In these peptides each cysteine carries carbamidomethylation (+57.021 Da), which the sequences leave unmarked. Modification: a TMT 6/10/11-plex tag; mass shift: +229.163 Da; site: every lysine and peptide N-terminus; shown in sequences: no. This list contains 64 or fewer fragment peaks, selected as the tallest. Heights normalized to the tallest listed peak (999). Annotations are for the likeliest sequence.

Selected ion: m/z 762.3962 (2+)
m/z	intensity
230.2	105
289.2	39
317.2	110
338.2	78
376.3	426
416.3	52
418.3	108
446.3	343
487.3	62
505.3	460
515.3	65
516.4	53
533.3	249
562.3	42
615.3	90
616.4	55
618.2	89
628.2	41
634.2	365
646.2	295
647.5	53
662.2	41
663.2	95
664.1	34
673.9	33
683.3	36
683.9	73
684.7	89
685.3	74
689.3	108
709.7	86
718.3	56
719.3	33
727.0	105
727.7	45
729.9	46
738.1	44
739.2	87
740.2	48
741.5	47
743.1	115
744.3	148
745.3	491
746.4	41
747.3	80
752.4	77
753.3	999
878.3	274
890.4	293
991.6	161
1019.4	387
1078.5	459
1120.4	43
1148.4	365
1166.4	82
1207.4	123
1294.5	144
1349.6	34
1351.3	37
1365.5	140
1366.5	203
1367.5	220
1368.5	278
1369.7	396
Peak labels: 753.3 = p-H2O++, 505.3 = y2 or a3, 1078.5 = y7, 376.3 = y1, 1019.4 = b7, 634.2 = y3, 1148.4 = b8, 446.3 = b2, 646.2 = b4, 890.4 = b6, 878.3 = y5, 533.3 = b3, 991.6 = y6, 1207.4 = y8, 317.2 = b1, 418.3 = a2, 515.3 = b3-H2O, 1120.4 = a8, 628.2 = b4-H2O, 289.2 = a1
Sequences that fit:
1. SESLDEEEK (99%)
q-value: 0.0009; From protein: cAMP-regulated phosphoprotein 21 (Arpp21, Q9DCB4); Residues: 30-38; Stretches of unproven order: D5-E6

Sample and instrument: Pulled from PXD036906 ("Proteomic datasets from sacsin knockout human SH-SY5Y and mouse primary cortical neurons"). Organism of origin: Mus musculus. The study asks how loss of sacsin, the protein mutated in the inherited cerebellar ataxia ARSACS, causes cellular deficits. Sacsin knockout and wild type human SH-SY5Y cells and mouse primary cortical neurons were profiled by proteome, phosphoproteome, kinome and surfaceome analyses. The single run here is a TMT-multiplexed primary neuron proteome search result that combines both genotypes. Enzyme: trypsin. Spectra were acquired by CID fragmentation. Fragment m/z values are accurate only to about 0.5.